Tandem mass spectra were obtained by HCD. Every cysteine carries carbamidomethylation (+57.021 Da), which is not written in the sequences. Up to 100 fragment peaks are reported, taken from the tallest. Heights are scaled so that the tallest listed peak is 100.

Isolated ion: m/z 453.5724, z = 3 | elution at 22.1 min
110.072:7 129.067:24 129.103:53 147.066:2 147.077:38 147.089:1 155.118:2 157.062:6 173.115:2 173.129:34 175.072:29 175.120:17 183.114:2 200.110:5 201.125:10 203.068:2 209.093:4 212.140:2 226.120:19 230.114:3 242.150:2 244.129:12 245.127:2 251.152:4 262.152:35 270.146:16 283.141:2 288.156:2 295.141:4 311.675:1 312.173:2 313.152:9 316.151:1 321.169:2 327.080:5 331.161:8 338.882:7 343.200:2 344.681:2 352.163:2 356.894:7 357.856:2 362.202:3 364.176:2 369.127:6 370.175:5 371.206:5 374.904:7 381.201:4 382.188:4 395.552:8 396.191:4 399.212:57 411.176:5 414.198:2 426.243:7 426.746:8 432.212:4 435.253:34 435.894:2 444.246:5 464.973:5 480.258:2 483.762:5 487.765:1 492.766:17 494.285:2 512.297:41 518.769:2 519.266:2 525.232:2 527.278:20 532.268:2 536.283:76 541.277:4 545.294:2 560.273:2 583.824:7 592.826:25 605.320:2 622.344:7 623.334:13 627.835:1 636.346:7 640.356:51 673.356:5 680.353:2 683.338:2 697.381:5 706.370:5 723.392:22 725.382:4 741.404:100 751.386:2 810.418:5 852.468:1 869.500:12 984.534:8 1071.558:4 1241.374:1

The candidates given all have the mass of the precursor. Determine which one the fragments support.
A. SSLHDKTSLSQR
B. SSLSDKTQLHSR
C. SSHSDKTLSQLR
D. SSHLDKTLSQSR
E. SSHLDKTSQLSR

B: SSLSDKTQLHSR. Ion types: b and y; matched: 7 for A, 18 for B, 4 for C, 5 for D and 5 for E.

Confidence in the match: confident
Assigned peaks: 175.120: y1, 262.152: y2, 399.212: y3, 200.110: y3(2+), 512.297: y4, 640.356: y5, 741.404: y6, 371.206: y6(2+), 869.500: y7, 435.253: y7(2+), 984.534: y8, 492.766: y8(2+), 1071.558: y9, 536.283: y9(2+), 357.856: y9(3+), 592.826: y10(2+), 395.552: y10(3+), 636.346: y11(2+), 175.072: b2, 288.156: b3, 245.127: y2-17, 381.201: y3-18, 382.188: y3-17, 494.285: y4-18, 622.344: y5-18, 623.334: y5-17, 311.675: y5-18(2+), 723.392: y6-18, 362.202: y6-18(2+), 852.468: y7-17, 483.762: y8-18(2+), 527.278: y9-18(2+), 583.824: y10-18(2+), 627.835: y11-17(2+), 157.062: b2-18, 270.146: b3-18, 147.077: a2, 173.129: int. SL-28, 183.114: int. SL-18, 201.125: int. SL, 203.068: int. SD, 230.114: int. TQ, 242.150: int. QL, 244.129: int. DK, 251.152: int. LH, 313.152: int. SDK-18, 316.151: int. LSD, 331.161: int. SDK, 343.200: int. TQL, 432.212: int. SDKT, 444.246: int. LSDK, 480.258: int. TQLH, 110.072: immonium H